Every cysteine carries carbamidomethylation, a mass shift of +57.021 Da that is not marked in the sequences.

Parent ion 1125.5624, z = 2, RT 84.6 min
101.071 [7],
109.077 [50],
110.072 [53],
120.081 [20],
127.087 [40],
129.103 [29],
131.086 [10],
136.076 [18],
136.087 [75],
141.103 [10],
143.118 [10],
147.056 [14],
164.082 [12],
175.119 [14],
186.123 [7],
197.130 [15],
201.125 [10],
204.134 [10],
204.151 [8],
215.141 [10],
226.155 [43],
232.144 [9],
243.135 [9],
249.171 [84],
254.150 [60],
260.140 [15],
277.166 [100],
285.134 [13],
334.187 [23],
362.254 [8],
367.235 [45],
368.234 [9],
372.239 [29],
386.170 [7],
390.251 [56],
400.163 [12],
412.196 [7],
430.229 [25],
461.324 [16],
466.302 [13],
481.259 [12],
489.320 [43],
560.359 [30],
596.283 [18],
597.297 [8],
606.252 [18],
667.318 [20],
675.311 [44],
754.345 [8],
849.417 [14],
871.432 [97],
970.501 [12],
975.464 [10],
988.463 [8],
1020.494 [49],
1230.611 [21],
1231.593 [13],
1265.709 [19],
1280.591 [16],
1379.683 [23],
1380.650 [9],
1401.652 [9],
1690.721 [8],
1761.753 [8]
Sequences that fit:
1) [Delta:H(2)C(2)]-HIIVACEGNPYVPVHFDASV, probability 0.80
Precursor neutral mass: 2249.110 Da
Ions assigned:
675.311,y6
871.432,y8
970.501,y9
1230.611,y11
164.082,b1
277.166,b2
390.251,b3
489.320,b4
560.359,b5
1020.494,b9
1379.683,b12
372.239,b3-H2O
136.087,a1
249.171,a2
362.254,a3
461.324,a4
197.130,internal-VP
285.134,internal-HF
334.187,internal-PVH
400.163,internal-HFD
481.259,internal-PVHF
596.283,internal-PVHFD
667.318,internal-PVHFDA
110.072,immonium H
120.081,immonium F
136.076,immonium Y

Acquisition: Species listed for the study: Escherichia coli and Homo sapiens. Sample details: strain: HEK-293; material: cells; method: Q Exactive, data-dependent HCD, unlabeled. Peptides were produced with trypsin as the protease. Precursor fragmentation: HCD.